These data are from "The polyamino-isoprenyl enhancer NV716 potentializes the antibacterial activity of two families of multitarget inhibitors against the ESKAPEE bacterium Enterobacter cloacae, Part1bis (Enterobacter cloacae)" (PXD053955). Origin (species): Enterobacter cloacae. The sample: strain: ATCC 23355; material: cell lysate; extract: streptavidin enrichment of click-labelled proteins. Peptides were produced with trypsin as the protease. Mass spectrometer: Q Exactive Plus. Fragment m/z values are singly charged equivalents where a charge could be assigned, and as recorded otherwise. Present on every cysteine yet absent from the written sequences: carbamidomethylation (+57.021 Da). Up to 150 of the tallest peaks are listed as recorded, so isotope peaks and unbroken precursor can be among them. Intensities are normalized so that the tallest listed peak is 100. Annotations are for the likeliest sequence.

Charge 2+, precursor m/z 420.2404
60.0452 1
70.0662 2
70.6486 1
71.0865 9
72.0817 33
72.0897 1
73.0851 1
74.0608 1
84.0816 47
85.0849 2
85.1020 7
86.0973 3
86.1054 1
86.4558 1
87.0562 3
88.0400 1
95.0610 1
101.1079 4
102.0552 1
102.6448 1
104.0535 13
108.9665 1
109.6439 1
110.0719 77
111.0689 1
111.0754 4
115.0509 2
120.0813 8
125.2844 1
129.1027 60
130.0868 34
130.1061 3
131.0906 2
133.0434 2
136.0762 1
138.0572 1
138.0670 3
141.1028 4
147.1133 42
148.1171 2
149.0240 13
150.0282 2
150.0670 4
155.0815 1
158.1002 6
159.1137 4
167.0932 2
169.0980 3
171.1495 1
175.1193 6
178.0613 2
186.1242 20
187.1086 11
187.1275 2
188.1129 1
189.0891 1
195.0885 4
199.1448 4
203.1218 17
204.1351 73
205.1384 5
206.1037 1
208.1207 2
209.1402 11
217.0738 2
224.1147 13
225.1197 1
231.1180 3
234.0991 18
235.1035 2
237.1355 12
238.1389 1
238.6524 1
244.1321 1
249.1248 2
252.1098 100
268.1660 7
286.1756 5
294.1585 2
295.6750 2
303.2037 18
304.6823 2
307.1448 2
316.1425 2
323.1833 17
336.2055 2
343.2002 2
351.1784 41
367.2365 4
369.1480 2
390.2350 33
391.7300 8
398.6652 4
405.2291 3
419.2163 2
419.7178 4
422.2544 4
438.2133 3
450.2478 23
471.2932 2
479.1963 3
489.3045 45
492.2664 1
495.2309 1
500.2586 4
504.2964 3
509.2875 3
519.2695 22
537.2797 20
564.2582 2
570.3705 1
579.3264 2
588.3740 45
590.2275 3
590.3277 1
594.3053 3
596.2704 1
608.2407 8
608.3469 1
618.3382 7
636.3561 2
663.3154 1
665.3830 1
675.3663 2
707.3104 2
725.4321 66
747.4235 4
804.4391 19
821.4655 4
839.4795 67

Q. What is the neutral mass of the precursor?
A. The calculation (m/z − 1.00728) × 2 returns 838.466 Da.

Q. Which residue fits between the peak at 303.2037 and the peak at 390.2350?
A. Gap of 87.0313 observed, consistent with residue mass 87.0320 for serine (S).

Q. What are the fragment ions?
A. [(147.1133, "y1"), (204.1351, "y2"), (303.2037, "y3"), (390.2350, "y4"), (489.3045, "y5"), (588.3740, "y6"), (725.4321, "y7"), (391.7300, "y8++"), (115.0509, "b2"), (252.1098, "b3"), (351.1784, "b4"), (450.2478, "b5"), (537.2797, "b6"), (129.1027, "y1-H2O"), (130.0868, "y1-NH3"), (186.1242, "y2-H2O"), (187.1086, "y2-NH3"), (286.1756, "y3-NH3"), (471.2932, "y5-H2O"), (234.0991, "b3-H2O"), (519.2695, "b6-H2O"), (618.3382, "b7-H2O"), (675.3663, "b8-H2O"), (87.0562, "a2"), (224.1147, "a3"), (323.1833, "a4"), (422.2544, "a5"), (509.2875, "a6"), (839.4795, "parent"), (167.0932, "internal GH-CO"), (171.1495, "internal VV-CO"), (195.0885, "internal GH"), (199.1448, "internal VV"), (209.1402, "internal HV-CO"), (237.1355, "internal HV"), (244.1321, "internal SVG"), (294.1585, "internal GHV"), (336.2055, "internal HVV"), (343.2002, "internal VSVG"), (60.0452, "immonium S"), (72.0817, "immonium V"), (84.0816, "immonium K-NH3"), (101.1079, "immonium K"), (110.0719, "immonium H"), (73.0851, "immonium V 13C"), (85.0849, "immonium K-NH3 13C"), (111.0754, "immonium H 13C"), (130.1061, "y1-H2O 13C"), (131.0906, "y1-NH3 13C"), (148.1171, "y1 13C"), (187.1275, "y2-H2O 13C"), (188.1129, "y2-NH3 13C"), (205.1384, "y2 13C"), (225.1197, "a3 13C"), (235.1035, "b3-H2O 13C"), (238.1389, "internal HV 13C")]

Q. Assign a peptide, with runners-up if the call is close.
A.
  GGHVVSVGK: 99%

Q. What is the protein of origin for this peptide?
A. Phosphopentomutase (deoB, A0AAW6S8W1), residues 251 to 259.

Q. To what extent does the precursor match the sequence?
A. That is an error of +0.2 ppm, since the calculated m/z is 420.2403.

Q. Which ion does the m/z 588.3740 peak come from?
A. The ion observed at m/z 588.3740 is y6. It represents the last 6 residues (VVSVGK), charge 1+.